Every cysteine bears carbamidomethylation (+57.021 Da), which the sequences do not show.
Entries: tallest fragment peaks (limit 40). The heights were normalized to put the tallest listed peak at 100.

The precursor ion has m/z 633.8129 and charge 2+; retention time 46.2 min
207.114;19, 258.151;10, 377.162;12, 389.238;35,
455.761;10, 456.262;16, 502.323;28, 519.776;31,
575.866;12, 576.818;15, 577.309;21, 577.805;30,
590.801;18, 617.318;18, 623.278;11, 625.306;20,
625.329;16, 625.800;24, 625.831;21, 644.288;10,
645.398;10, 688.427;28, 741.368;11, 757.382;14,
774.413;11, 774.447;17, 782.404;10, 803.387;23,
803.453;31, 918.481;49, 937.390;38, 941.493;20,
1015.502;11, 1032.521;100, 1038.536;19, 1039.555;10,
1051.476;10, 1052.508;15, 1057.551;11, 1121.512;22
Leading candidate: SFNDDSVLLEK (confidence 99%)
Modifications: none
Chemical formula: C55H87N13O21
Calculated monoisotopic mass: 1265.6139 Da
Precursor error: -2.1 ppm
Explained intensity: 38%
Measured neutral mass: 1265.611 Da
Fragment assignments:
| m/z | ion |
|---|---|
| 207.114 | a(2) |
| 389.238 | y(3) |
| 502.323 | y(4) |
| 625.306 | prec-NH3^2+ |
| 688.427 | y(6) |
| 803.453 | y(7) |
| 918.481 | y(8) |
| 1015.502 | y(9)-NH3 |
| 1032.521 | y(9) |

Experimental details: Taxon: Adineta vaga. The sample: material: whole animal soluble protein extract. The protease used was trypsin. Spectra were acquired on timsTOF Pro.